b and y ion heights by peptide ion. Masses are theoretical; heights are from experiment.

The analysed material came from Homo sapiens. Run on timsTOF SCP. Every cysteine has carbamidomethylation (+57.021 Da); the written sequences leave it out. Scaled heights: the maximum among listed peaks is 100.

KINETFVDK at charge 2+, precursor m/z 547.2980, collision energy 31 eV
242.186 60 b(2)
262.140 68 y(2)
356.229 53 b(3)
361.208 60 y(3)
485.272 39 b(4)
508.277 58 y(4)
586.320 70 b(5)
609.324 23 y(5)
733.388 56 b(6)
738.367 39 y(6)
832.456 64 b(7)
852.410 100 y(7)
947.483 53 b(8)
965.494 68 y(8)

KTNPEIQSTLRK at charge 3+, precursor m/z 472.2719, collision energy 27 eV
259.176 9 y(4)++
285.648 13 b(5)++
302.692 13 y(5)++
303.214 15 y(2)
344.193 5 b(3)
366.722 17 y(6)++
416.298 13 y(3)
423.264 42 y(7)++
441.246 10 b(4)
487.785 15 y(8)++
517.346 4 y(4)
536.311 25 y(9)++
570.288 45 b(5)
593.333 11 y(10)++
604.378 100 y(5)
634.852 26 b(11)++
643.857 18 y(11)++
683.372 29 b(6)
732.436 40 y(6)
811.431 10 b(7)
845.520 13 y(7)
898.463 19 b(8)
974.563 8 y(8)
1071.616 16 y(9)

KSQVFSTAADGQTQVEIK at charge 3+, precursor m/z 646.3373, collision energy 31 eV
295.668 56 b(5)++
359.211 47 y(6)++
389.239 36 y(3)
389.708 39 b(7)++
423.240 100 y(7)++
425.227 30 b(8)++
443.261 56 b(4)
451.751 4 y(8)++
460.745 46 b(9)++
488.308 42 y(4)
509.264 56 y(9)++
544.783 56 y(10)++
580.301 10 y(11)++
590.330 43 b(5)
610.799 67 b(12)++
616.366 55 y(5)
661.323 43 b(13)++
677.362 38 b(6)
717.414 100 y(6)
725.352 37 b(14)++
774.886 22 b(15)++
778.409 48 b(7)
845.473 30 y(7)
849.446 70 b(8)
902.494 26 y(8)
920.484 25 b(9)
1017.521 33 y(9)
1035.510 30 b(10)
1088.558 20 y(10)
1092.532 21 b(11)
1260.643 7 y(12)
1347.675 23 y(13)

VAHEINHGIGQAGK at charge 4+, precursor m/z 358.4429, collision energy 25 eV
275.171 67 y(3)
308.172 53 b(3)
401.204 100 b(7)++
403.230 50 y(4)
429.714 76 b(8)++
437.214 57 b(4)
441.233 96 y(9)++
460.251 60 y(5)
486.257 68 b(9)++
550.298 63 b(5)
573.336 47 y(6)
630.357 49 y(7)
664.341 46 b(6)
666.344 47 y(13)++
801.400 46 b(7)
858.422 41 b(8)

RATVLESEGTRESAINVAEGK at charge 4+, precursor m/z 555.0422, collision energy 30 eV
252.145 44 y(5)++
329.193 44 b(3)
333.177 61 y(3)
379.214 43 b(7)++
404.214 55 y(4)
428.262 100 b(4)
503.282 67 y(5)
541.346 68 b(5)
617.325 71 y(6)
665.341 27 b(12)++
666.349 85 y(13)++
670.388 29 b(6)
708.857 3 b(13)++
730.409 28 y(7)
730.871 33 y(14)++
744.376 85 b(14)++
757.420 36 b(7)
774.387 71 y(15)++
800.918 47 b(15)++
801.446 25 y(8)
838.908 53 y(16)++
857.940 65 b(16)++
895.450 37 y(17)++
943.484 22 b(9)
995.508 8 y(19)++
1017.521 43 y(10)
1044.532 15 b(10)

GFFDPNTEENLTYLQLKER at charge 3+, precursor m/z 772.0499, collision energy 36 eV
673.399 80 y(5)
703.886 100 y(11)++
786.483 49 y(6)
875.952 73 y(14)++
924.479 84 y(15)++
981.992 75 y(16)++
1037.421 43 b(9)
1055.526 79 y(17)++

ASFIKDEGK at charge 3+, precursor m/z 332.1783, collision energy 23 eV
333.177 41 y(3)
418.729 100 y(7)++
448.204 94 y(4)
547.324 8 b(5)
576.299 64 y(5)
689.383 69 y(6)

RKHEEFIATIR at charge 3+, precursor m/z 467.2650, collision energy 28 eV
285.203 59 b(2)
288.203 91 y(2)
340.677 62 b(5)++
389.251 57 y(3)
414.212 88 b(6)++
422.262 50 b(3)
460.288 66 y(4)
470.754 100 b(7)++
573.372 18 y(5)
680.347 38 b(5)
720.440 19 y(6)
978.525 42 y(8)

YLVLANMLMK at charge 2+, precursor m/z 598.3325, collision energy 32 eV
277.155 62 b(2)
278.153 82 y(2)
376.223 47 b(3)
391.237 100 y(3)
489.307 47 b(4)
522.278 86 y(4)
636.321 38 y(5)
707.358 73 y(6)
820.442 58 y(7)
919.510 42 y(8)
1032.594 33 y(9)

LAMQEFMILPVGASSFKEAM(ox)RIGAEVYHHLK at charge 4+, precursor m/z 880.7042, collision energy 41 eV
316.169 60 b(3)
444.228 82 b(4)
573.270 82 b(5)
720.339 73 b(6)
835.428 100 y(14)++
851.379 50 b(7)
964.463 38 b(8)
1278.673 65 y(23)++

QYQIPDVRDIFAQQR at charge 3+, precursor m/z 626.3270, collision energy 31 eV
420.188 45 b(3)
431.236 53 y(3)
566.815 52 y(9)++
624.328 92 y(10)++
649.342 25 y(5)
672.855 100 y(11)++
729.397 75 y(12)++
762.426 38 y(6)
793.426 36 y(13)++
851.931 67 b(14)++
877.453 35 y(7)

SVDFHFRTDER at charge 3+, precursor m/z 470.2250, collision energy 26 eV
302.135 18 b(3)
304.162 65 y(2)
480.736 28 y(7)++
553.257 49 b(9)++
554.270 22 y(8)++
586.262 18 b(5)
611.784 100 y(9)++
617.778 22 b(10)++
661.318 59 y(10)++

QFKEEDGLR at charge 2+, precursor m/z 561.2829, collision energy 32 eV
345.224 82 y(3)
404.229 43 b(3)
460.251 34 y(4)
533.272 28 b(4)
589.294 100 y(5)
718.337 89 y(6)
846.432 49 y(7)
993.500 24 y(8)

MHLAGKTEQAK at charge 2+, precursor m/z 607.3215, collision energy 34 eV
269.107 96 b(2)
346.208 33 y(3)
382.191 100 b(3)
453.228 43 b(4)
576.299 40 y(5)
704.394 57 y(6)
761.415 68 y(7)
832.452 93 y(8)
945.536 45 y(9)